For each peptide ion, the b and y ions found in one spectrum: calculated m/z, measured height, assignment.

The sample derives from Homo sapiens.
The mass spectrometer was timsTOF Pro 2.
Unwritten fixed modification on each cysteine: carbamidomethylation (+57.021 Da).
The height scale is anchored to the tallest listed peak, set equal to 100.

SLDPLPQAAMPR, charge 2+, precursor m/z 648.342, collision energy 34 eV
201.1234	58	b_2
316.1503	64	b_3
403.2122	62	y_3
413.2031	60	b_4
474.2493	93	y_4
526.2871	100	b_5
545.2864	47	y_5
673.3450	93	y_6
770.3978	53	y_7
893.4727	45	b_9
980.5346	59	y_9
1095.5615	6	y_10

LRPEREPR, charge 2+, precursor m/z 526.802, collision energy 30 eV
272.1717	86	y_2
401.2143	100	y_3
557.3154	48	y_4
652.3889	82	b_5
781.4315	52	b_6
783.4108	44	y_6

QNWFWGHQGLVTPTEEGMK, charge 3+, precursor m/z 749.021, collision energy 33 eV
396.1838	60	y_7²⁺
429.1881	44	b_3
464.2173	19	y_4
576.2565	36	b_4
627.7938	17	b_10²⁺
677.3280	49	b_11²⁺
727.8518	45	b_12²⁺
742.3641	54	y_14²⁺
791.3604	100	y_7
826.9020	32	b_14²⁺
835.4037	51	y_15²⁺
892.4081	67	y_8
908.9380	60	y_16²⁺
991.4765	72	y_9
1001.9777	58	y_17²⁺
1058.9991	64	y_18²⁺
1104.5605	47	y_10
1141.4962	15	b_9
1161.5820	23	y_11

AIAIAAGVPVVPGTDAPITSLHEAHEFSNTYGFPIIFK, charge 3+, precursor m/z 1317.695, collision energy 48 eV
369.2496	75	b_4
440.2867	65	b_5
511.3239	65	b_6
568.3453	91	b_7
667.4138	100	b_8
863.5349	70	b_10
962.6033	43	b_11
1310.1658	28	y_23²⁺
1495.2401	84	y_27²⁺
1642.8350	64	y_30²⁺

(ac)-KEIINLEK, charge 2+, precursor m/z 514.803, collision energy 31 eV
300.1554	63	b_2
389.2395	48	y_3
413.2395	38	b_3
503.2824	43	y_4
616.3665	100	y_5
729.4505	70	y_6
858.4931	62	y_7

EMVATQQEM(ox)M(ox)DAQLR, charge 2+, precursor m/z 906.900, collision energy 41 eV
288.2030	88	y_2
416.2616	40	y_3
487.2987	100	y_4
532.2436	52	b_5
749.3610	49	y_6
788.3607	60	b_7
896.3964	50	y_7
1025.4391	68	y_8
1153.4977	44	y_9
1382.6039	69	y_11
1397.5382	51	b_12

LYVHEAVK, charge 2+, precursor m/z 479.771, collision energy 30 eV
277.1547	27	b_2
317.2183	17	y_3
446.2609	34	y_4
513.2820	12	b_4
583.3198	77	y_5
642.3246	17	b_5
682.3882	100	y_6
713.3617	26	b_6
812.4301	7	b_7
845.4516	46	y_7

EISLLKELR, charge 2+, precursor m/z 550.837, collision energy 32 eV
243.1339	7	b_2
330.1660	11	b_3
443.2500	16	b_4
545.3406	55	y_4
556.3341	6	b_5
658.4246	100	y_5
684.4291	4	b_6
771.5087	69	y_6
813.4716	8	b_7

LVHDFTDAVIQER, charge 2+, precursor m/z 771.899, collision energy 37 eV
304.1616	32	y_2
350.2187	48	b_3
432.2201	51	y_3
465.2456	31	b_4
545.3042	48	y_4
612.3140	60	b_5
644.3726	39	y_5
713.3617	65	b_6
715.4097	100	y_6
828.3887	30	b_7
830.4366	57	y_7
899.4258	47	b_8
931.4843	34	y_8
998.4942	42	b_9
1078.5527	35	y_9
1111.5782	17	b_10
1193.5797	27	y_10
1330.6385	54	y_11

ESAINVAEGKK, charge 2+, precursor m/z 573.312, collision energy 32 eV
275.2078	93	y_2
288.1190	100	b_3
461.2718	54	y_4
515.2460	66	b_5
532.3090	88	y_5
614.3144	70	b_6
631.3774	52	y_6
685.3515	86	b_7
745.4203	81	y_7
858.5043	38	y_8
929.5414	80	y_9
1016.5735	38	y_10

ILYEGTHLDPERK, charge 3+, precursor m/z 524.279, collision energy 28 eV
227.1754	17	b_2
519.2813	14	b_4
526.7778	30	y_9²⁺
529.3093	48	y_4
591.2991	2	y_10²⁺
644.3362	25	y_5
672.8307	100	y_11²⁺
729.3728	33	y_12²⁺
757.4203	22	y_6
894.4792	7	y_7
1052.5483	19	y_9

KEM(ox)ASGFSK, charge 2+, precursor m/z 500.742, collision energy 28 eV
234.1448	100	y_2
596.3038	83	y_6
620.2708	33	b_6
743.3392	72	y_7
767.3392	20	b_7
854.3713	64	b_8
872.3818	57	y_8

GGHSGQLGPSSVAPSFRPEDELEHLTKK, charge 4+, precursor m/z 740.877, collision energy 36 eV
339.1411	47	b_4
347.6670	65	b_8²⁺
376.2554	70	y_3
483.2254	75	b_11²⁺
524.2212	50	b_6
532.7596	62	b_12²⁺
626.3984	42	y_5
637.3052	74	b_7
694.3267	60	b_8
755.4410	33	y_6
811.9053	45	b_17²⁺
868.5251	24	y_7
913.4758	100	y_15²⁺
948.9943	85	y_16²⁺
965.4435	61	b_11
997.5677	19	y_8
998.5286	69	y_17²⁺
1042.0446	64	y_18²⁺
1046.9878	27	b_21²⁺
1064.5120	38	b_12
1085.5605	62	y_19²⁺
1112.5946	28	y_9
1134.0869	46	y_20²⁺
1135.5491	52	b_13
1162.5977	67	y_21²⁺
1168.0511	37	b_23²⁺
1232.6018	36	b_14

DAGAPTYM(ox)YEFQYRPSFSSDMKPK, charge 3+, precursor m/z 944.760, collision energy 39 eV
244.0928	63	b_3
315.1299	99	b_4
372.2605	100	y_3
503.3010	53	y_4
513.2303	41	b_6
676.2937	58	b_7
721.8585	70	y_12²⁺
1005.4749	32	y_16²⁺
1078.9927	47	y_17²⁺
1160.5243	63	y_18²⁺
1211.0481	25	y_19²⁺
1259.5745	58	y_20²⁺
1262.5034	63	b_11